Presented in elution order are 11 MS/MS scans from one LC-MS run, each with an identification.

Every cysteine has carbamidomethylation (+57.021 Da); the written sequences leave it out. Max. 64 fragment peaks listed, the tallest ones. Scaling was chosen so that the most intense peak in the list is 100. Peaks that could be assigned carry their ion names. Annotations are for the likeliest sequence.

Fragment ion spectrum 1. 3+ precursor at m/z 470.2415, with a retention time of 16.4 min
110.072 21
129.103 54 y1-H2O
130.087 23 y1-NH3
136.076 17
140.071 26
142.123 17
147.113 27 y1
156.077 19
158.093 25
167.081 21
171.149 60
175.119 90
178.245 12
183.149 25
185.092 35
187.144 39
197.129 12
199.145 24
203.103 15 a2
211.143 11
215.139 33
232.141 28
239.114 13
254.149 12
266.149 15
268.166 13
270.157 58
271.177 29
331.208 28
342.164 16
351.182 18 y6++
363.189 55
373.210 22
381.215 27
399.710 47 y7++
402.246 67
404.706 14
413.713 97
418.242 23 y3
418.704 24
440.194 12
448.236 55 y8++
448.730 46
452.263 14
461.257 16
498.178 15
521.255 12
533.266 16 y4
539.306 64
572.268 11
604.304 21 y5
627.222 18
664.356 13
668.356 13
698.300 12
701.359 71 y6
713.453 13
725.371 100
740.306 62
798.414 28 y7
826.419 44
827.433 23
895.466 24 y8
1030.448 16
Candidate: ETPSVPPPADDRK (confident)
Molecular formula: C60H97N17O22
Error: +2.3 ppm
Measured neutral mass: 1407.703 Da

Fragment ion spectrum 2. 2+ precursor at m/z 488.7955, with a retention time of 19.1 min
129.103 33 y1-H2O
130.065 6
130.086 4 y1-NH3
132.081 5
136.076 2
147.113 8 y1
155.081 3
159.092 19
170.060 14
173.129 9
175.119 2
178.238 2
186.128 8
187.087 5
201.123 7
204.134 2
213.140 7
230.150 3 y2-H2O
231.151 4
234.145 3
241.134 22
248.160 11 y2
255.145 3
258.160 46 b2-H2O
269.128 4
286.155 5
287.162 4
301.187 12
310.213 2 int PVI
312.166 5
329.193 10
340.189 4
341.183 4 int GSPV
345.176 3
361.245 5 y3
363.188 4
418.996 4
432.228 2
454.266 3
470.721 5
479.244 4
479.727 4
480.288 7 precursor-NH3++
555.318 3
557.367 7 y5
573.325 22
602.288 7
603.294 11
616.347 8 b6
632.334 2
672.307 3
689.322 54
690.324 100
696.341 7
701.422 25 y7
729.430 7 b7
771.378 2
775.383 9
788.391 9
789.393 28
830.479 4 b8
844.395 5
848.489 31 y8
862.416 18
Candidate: KFGSPVITK (confident)
Molecular formula: C46H77N11O12
Error: +1.2 ppm
Measured neutral mass: 975.576 Da
Likely interfering peptide: WVSGSEGPR (2+), giving y1 at 175.119, b2 at 286.155, y3 at 329.193, y6 at 602.288, y7 at 689.322, y8 at 788.391

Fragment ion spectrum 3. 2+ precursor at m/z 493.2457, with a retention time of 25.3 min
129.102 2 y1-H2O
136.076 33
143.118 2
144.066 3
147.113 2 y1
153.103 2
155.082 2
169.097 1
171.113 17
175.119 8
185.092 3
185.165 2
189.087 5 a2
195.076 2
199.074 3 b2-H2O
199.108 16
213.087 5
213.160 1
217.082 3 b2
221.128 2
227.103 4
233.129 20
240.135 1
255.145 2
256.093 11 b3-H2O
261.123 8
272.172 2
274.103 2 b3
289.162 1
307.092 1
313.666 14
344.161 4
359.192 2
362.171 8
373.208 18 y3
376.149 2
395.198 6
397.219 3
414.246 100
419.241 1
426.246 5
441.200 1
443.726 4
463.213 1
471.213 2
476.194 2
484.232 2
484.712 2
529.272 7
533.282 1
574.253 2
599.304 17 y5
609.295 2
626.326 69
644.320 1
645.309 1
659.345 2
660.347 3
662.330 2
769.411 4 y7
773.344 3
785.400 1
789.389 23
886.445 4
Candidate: DTGIPEPEK (fairly confident)
Molecular formula: C42H68N10O17
Error: +0.5 ppm
Measured neutral mass: 984.477 Da

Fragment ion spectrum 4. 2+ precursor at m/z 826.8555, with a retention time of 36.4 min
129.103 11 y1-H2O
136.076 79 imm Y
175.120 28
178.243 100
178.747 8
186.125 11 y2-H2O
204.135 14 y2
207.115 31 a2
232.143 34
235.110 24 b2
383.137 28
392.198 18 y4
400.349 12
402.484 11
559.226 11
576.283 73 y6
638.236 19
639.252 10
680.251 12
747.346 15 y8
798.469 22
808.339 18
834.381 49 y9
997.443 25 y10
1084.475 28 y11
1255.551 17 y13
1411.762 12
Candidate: AYYGNSYSGNPSGMGK (confident)
Molecular formula: C71H101N19O25S
Error: +1.7 ppm
Measured neutral mass: 1651.696 Da

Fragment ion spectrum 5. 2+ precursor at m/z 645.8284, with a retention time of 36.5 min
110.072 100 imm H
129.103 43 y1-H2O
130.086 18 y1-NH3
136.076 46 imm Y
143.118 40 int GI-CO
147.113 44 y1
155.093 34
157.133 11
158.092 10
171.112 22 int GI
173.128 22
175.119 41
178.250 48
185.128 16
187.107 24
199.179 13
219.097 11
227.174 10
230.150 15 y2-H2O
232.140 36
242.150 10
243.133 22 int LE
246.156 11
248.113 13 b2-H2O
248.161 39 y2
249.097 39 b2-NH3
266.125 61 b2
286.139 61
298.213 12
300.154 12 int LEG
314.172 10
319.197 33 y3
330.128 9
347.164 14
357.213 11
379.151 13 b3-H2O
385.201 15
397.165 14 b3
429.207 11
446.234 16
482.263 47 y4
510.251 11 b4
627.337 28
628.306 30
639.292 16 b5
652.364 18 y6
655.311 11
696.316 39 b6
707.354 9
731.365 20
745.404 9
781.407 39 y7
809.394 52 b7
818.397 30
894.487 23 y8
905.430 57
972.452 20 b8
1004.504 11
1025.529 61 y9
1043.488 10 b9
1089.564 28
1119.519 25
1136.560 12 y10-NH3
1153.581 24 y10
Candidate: HQMLEGIYATK (confident)
Molecular formula: C57H91N15O17S
Error: -1.2 ppm
Measured neutral mass: 1289.642 Da

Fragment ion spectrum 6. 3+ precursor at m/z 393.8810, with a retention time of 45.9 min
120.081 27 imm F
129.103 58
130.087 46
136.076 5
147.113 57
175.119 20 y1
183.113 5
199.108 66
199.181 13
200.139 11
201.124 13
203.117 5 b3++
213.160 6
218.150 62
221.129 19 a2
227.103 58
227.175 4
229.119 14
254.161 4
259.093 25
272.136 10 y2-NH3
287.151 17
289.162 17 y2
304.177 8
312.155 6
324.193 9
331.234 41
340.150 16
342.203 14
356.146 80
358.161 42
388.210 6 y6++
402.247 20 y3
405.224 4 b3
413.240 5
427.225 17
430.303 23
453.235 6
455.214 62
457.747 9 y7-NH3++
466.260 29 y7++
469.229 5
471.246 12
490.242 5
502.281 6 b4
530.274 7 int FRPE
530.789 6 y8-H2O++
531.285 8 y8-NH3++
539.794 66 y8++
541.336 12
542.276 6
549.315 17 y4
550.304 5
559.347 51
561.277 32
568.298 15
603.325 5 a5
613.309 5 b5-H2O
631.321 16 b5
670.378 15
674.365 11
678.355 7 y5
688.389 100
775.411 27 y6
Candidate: TFRPEFLNR (confident)
Molecular formula: C54H82N16O14
Error: +1.3 ppm
Measured neutral mass: 1178.621 Da

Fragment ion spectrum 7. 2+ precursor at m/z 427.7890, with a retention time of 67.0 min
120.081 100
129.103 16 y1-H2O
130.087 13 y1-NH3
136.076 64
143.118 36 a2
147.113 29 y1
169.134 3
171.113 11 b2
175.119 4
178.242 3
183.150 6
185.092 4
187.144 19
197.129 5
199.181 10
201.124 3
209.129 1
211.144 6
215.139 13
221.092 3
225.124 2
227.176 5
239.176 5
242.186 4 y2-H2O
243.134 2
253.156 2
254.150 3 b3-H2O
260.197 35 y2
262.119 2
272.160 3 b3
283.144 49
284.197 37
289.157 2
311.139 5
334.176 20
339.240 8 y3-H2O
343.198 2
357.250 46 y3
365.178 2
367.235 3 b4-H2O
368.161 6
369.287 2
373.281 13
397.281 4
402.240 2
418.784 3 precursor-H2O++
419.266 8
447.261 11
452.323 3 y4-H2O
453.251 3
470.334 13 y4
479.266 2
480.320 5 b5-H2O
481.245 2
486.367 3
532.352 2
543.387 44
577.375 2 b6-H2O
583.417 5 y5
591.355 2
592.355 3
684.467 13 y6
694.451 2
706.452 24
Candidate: GLTLIPLK (confident)
Molecular formula: C41H75N9O10
Error: -0.3 ppm
Measured neutral mass: 853.563 Da
Likely interfering peptide: FYGIIIK (2+), giving b2 at 311.139, b3 at 368.161, y3 at 373.281, b4 at 481.245, y4 at 486.367, y5 at 543.387, y6 at 706.452

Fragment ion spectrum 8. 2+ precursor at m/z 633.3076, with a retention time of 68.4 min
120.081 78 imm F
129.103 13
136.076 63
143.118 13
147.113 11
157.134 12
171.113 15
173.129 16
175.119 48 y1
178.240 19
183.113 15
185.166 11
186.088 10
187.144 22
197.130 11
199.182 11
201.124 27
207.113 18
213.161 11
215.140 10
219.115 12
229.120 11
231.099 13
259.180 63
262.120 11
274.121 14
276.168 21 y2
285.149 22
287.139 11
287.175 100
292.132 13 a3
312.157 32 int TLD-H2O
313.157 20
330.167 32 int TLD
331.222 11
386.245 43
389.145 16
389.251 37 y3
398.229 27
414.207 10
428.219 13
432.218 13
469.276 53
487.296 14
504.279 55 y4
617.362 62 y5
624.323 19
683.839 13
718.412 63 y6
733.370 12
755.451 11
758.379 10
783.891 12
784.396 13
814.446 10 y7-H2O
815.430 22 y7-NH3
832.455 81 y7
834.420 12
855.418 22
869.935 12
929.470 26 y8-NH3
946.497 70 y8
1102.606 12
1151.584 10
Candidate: DGFNNTLDITR (confident)
Molecular formula: C53H84N16O20
Error: -3.3 ppm
Measured neutral mass: 1264.601 Da

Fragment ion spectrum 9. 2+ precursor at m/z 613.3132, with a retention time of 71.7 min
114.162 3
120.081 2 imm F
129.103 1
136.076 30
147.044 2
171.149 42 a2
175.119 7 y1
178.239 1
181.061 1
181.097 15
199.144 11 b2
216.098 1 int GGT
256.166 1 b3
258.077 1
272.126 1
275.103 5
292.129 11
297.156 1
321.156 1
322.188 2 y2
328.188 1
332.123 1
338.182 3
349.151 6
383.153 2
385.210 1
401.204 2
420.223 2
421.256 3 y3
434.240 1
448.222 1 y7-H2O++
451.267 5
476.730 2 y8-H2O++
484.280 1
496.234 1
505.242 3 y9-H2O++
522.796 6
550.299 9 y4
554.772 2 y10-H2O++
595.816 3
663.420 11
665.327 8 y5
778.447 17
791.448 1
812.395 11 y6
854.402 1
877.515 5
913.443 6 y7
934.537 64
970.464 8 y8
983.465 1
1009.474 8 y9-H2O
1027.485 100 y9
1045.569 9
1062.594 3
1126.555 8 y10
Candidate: VVGGTFDEVFR (confident)
Molecular formula: C56H84N14O17
Error: -1.7 ppm
Measured neutral mass: 1224.612 Da
Likely interfering peptide: YQGVDLVIYR (2+), giving b2 at 292.129, y2 at 338.182, b3 at 349.151, y3 at 451.267, y5 at 663.420, y6 at 778.447, y7 at 877.515, y8 at 934.537, y9 at 1062.594

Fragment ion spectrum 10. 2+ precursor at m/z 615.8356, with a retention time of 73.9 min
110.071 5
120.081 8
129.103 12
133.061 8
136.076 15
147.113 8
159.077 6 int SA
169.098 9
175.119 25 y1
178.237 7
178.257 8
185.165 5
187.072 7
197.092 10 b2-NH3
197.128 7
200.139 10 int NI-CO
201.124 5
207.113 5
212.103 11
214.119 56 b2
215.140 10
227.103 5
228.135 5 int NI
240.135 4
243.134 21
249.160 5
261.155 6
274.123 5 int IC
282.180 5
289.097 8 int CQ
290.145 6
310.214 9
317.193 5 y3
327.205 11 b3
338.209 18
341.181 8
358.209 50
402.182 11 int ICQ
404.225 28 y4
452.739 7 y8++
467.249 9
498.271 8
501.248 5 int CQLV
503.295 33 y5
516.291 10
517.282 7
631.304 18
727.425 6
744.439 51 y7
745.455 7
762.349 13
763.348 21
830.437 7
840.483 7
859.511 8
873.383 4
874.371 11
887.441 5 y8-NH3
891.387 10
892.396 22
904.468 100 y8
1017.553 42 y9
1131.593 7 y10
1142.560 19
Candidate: VNICQLVSAAR (confident)
Molecular formula: C51H91N17O16S
Error: +1.3 ppm
Measured neutral mass: 1229.657 Da

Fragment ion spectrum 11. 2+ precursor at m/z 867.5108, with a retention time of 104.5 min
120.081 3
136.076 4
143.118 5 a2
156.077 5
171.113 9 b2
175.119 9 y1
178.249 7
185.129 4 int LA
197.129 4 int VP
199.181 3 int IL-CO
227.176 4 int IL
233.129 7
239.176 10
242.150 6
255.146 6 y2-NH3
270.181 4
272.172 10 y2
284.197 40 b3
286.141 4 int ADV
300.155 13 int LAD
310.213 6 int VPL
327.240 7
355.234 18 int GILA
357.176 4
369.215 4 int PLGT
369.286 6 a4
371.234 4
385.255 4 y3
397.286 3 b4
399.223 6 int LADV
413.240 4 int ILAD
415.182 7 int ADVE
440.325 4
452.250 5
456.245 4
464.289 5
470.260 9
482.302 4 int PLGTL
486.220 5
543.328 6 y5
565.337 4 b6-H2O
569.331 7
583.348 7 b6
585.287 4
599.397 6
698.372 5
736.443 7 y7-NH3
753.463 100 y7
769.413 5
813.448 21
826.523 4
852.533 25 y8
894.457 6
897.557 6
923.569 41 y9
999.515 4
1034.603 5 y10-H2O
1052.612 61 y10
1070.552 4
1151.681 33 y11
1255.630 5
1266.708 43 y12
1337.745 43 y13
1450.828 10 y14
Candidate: IGILADVEAVPLGTLPR (confident)
Molecular formula: C79H136N20O23
Error: -1.0 ppm
Measured neutral mass: 1733.007 Da

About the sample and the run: The biological material was derived from Moorella thermoacetica ATCC 39073. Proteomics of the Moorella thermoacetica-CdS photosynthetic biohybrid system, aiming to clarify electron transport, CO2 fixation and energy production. The sample: strain: ATCC 39073. Proteolysis was carried out with trypsin. Recorded with HCD fragmentation (instrument: Orbitrap Fusion Lumos).